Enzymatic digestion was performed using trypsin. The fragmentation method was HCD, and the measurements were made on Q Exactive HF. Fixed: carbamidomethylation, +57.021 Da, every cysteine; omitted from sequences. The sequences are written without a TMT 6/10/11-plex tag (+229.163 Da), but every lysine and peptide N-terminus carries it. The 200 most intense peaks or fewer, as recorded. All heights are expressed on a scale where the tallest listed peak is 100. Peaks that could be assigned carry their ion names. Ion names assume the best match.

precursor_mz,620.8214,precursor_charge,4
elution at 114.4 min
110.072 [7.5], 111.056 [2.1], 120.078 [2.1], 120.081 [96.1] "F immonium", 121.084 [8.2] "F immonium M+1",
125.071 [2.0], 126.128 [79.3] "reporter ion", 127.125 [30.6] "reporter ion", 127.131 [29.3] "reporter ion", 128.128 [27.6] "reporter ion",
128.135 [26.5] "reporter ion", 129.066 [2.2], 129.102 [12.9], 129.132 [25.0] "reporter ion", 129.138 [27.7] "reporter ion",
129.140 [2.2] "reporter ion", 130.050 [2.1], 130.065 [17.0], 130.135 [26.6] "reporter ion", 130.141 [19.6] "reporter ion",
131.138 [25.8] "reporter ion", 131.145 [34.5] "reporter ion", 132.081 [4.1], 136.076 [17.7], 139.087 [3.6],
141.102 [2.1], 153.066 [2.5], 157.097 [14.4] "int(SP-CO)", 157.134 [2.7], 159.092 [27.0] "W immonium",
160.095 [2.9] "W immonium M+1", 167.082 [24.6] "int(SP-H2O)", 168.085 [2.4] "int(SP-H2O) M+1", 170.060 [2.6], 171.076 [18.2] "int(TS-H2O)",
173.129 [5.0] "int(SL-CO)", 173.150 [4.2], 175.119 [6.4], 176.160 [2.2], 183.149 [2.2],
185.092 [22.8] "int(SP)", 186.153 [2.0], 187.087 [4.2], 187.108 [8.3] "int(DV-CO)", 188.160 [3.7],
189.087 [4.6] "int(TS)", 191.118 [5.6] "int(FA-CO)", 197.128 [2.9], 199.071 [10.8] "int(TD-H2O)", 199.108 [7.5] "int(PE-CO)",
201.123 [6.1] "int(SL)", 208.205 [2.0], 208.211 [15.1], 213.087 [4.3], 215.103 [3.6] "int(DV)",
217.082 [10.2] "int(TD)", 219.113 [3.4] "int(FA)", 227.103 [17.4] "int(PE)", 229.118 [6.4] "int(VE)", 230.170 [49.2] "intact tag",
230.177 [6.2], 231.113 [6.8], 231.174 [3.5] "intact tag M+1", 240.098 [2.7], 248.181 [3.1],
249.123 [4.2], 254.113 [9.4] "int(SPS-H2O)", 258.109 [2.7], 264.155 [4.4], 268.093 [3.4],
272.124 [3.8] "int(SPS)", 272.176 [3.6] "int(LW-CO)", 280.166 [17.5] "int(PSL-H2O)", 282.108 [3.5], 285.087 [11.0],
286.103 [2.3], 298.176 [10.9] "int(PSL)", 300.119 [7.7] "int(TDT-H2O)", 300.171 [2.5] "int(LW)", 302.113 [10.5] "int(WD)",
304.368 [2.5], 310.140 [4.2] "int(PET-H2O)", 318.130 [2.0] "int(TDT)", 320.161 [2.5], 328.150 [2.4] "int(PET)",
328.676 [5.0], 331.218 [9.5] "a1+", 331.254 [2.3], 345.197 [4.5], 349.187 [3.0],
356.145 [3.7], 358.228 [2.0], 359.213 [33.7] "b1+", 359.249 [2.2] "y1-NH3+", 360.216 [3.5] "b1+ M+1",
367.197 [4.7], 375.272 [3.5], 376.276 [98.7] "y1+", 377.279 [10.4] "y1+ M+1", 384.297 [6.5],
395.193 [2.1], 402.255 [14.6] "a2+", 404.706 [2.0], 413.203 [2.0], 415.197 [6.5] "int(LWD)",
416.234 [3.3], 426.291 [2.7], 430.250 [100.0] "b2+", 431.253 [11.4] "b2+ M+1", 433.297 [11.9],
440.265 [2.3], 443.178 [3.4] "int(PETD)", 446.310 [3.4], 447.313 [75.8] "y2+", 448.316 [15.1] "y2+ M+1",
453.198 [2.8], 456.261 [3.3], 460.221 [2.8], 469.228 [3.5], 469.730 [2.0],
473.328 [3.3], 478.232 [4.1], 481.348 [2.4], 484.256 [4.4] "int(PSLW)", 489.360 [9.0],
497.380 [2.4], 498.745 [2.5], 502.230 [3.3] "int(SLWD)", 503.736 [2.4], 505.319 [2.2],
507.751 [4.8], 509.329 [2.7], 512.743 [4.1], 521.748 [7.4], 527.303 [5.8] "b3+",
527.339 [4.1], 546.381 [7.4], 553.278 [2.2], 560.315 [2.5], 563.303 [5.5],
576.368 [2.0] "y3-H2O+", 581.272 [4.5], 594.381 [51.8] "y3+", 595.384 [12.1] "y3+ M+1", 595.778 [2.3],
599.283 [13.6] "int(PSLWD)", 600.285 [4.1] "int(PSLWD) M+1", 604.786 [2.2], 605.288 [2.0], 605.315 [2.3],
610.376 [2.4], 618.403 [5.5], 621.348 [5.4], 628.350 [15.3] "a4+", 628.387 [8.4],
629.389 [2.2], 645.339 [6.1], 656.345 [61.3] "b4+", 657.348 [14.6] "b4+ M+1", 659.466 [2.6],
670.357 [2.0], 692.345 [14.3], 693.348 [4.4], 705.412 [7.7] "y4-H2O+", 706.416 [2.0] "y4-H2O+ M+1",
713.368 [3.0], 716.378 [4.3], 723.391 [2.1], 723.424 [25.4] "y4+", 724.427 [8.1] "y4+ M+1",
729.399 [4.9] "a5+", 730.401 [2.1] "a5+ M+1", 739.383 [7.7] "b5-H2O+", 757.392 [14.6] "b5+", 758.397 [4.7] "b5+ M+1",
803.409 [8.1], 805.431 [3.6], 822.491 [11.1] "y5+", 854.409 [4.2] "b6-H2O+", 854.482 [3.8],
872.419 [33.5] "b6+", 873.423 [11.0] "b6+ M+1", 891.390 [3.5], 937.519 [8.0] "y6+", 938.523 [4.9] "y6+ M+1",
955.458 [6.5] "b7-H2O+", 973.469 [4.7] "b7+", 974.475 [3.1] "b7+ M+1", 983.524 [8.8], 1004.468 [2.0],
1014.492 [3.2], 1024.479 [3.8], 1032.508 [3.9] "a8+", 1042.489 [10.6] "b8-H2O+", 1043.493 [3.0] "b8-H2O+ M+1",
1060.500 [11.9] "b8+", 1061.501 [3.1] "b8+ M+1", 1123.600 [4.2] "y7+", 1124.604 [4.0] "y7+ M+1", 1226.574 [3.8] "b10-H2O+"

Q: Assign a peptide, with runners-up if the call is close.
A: EAPETDTSPSLWDVEFAK 99%

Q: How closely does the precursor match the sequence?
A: Calculation gives m/z 620.8204, hence an error of +1.6 ppm.

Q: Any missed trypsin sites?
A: None.

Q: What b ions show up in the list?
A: b1, b2, b3, b4, b5, b6, b7 and b8.